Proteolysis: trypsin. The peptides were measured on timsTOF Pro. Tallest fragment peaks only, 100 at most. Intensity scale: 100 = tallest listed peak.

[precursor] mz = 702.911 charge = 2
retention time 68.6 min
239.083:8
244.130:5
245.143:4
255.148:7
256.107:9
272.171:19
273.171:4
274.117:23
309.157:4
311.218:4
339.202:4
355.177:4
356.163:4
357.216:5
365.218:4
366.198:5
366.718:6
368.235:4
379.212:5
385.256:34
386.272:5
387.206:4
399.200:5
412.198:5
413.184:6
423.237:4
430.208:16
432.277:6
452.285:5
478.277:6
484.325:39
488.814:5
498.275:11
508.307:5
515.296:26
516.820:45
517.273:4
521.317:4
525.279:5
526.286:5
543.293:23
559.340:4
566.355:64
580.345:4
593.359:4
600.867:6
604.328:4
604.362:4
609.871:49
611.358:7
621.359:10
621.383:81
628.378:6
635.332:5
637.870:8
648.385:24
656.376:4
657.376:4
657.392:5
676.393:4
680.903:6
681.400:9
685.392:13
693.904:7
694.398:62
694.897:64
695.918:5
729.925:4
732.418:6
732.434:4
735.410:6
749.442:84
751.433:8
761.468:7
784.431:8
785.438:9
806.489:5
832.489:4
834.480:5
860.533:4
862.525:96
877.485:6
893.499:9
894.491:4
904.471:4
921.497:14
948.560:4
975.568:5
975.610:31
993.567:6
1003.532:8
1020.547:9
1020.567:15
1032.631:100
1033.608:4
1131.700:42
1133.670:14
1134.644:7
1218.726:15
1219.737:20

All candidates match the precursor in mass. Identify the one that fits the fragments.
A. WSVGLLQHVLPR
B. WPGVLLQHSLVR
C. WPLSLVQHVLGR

It's A: WSVGLLQHVLPR. Tally of matched b and y ions: 20 for A, 3 for B and 2 for C.

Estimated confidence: 99%
Identified fragments:
244.130	int. SVG
255.148	y2-NH3
256.107	b2-H2O
272.171	y2
274.117	b2
355.177	b3-H2O
357.216	int. SVGL
385.256	y3
412.198	b4-H2O
430.208	b4
478.277	int. LQHV
484.325	y4
508.307	y9-NH3²⁺
515.296	a5
516.820	y9²⁺
525.279	b5-H2O
543.293	b5
566.355	y10²⁺
600.867	y11-H2O²⁺
604.362	y5-NH3
609.871	y11²⁺
621.383	y5
628.378	a6
656.376	b6
693.904	parent-H2O²⁺
694.398	parent-NH3²⁺
694.897	parent-NH3²⁺ iso1
732.418	y6-NH3
749.442	y6
784.431	b7
862.525	y7
893.499	a8
904.471	b8-NH3
921.497	b8
975.610	y8
1003.532	b9-NH3
1020.567	b9
1032.631	y9
1131.700	y10
1218.726	y11
1219.737	y11 iso1